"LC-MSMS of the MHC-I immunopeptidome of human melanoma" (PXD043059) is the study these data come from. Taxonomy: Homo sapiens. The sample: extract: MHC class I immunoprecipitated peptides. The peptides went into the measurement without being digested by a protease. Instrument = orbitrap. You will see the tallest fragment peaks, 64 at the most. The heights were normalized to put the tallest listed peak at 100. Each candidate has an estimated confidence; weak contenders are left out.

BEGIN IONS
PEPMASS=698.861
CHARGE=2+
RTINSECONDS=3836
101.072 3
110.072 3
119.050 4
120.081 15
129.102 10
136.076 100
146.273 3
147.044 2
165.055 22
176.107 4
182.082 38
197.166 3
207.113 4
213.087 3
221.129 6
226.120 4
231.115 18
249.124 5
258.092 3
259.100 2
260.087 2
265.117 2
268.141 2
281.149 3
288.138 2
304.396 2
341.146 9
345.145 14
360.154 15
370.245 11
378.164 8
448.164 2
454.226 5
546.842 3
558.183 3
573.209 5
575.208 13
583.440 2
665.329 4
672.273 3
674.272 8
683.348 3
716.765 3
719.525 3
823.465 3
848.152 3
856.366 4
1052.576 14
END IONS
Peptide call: KQLPQDLGTAYY, probability 90%
Modifications: none; Molecular formula: C64H97N15O20; Matched intensity: 49%; Protein: Enoyl-CoA hydratase domain-containing protein 3, mitochondrial (ECHDC3, Q96DC8); Order not fixed by the main ion series: K1-L3, P4-L7, G8-A10
Peak identities:
y1 +Y	182.082
y2 +Y	345.145
b3 +KQL	370.245
b7	823.465
b10 +GTA	1052.576
internal-PQ	226.120
internal-PQD	341.146
immonium Q	101.072
immonium Y	136.076